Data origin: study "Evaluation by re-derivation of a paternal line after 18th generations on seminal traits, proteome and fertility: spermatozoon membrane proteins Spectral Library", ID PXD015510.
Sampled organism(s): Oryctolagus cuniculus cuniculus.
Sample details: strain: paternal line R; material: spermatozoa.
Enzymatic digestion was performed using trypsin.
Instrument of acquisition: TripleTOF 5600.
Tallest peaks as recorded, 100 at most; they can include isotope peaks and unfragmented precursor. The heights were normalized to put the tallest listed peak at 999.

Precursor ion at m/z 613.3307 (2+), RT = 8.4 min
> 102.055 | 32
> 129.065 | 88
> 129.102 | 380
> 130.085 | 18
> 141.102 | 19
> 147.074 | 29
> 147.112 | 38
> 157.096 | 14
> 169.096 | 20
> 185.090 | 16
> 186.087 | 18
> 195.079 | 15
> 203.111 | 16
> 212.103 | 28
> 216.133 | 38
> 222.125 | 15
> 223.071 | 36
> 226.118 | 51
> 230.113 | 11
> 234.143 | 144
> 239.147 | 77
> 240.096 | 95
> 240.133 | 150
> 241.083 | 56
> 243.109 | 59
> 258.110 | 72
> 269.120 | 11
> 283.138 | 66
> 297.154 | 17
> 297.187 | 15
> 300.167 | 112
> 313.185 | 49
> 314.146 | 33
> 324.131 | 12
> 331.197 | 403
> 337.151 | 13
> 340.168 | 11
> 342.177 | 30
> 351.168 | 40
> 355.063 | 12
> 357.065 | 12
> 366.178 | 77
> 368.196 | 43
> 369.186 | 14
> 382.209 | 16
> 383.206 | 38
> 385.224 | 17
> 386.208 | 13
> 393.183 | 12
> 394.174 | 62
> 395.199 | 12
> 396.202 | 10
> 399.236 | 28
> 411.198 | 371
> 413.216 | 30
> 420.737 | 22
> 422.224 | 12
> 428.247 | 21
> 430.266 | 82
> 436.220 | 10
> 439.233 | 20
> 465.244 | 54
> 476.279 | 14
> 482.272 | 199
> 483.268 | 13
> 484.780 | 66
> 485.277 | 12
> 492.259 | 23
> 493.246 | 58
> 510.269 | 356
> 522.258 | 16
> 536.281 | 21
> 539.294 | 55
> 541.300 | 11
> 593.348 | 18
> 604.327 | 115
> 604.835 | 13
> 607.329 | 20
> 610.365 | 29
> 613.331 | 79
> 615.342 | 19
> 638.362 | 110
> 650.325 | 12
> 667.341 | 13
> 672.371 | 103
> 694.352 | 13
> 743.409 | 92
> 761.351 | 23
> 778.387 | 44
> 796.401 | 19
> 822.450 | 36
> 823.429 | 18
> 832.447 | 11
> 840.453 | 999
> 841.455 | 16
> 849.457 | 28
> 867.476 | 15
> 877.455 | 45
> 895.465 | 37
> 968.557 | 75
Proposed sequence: EQKPAGGQVPSK, 0.99
Modified residues: none
Elemental formula: C52H88N16O18
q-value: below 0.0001
Peak assignments:
102.055,a1
129.065,int(AG)
129.102,y1-H2O
130.085,y1-NH3
141.102,int(PA-CO)
147.112,y1
157.096,int(PS-CO)
169.096,int(PA)
185.090,int(PS)
186.087,int(GQ)
216.133,y2-H2O
226.118,int(PAG)
230.113,a2
234.143,y2
240.096,b2-H2O
241.083,b2-NH3
243.109,int(GGQ)
258.110,b2
297.154,b6-H2O^2
313.185,y3-H2O
314.146,int(AGGQ)
331.197,y3
342.177,int(GGQV)
368.196,b3-H2O
382.209,int(GQVP)
386.208,b3
411.198,int(PAGGQ)
420.737,y9^2
430.266,y4
439.233,b9-H2O^2
465.244,b4-H2O
484.780,y10^2
485.277,y10^2 M+1
510.269,int(PAGGQV)
536.281,b5-H2O
541.300,y5-NH3
604.327,precursor-H2O^2
613.331,precursor^2
615.342,y6
650.325,b7-H2O
672.371,y7
743.409,y8
778.387,b8-H2O
796.401,b8
822.450,y9-H2O
823.429,y9-NH3
840.453,y9
841.455,y9 M+1
867.476,a9
877.455,b9-H2O
895.465,b9
968.557,y10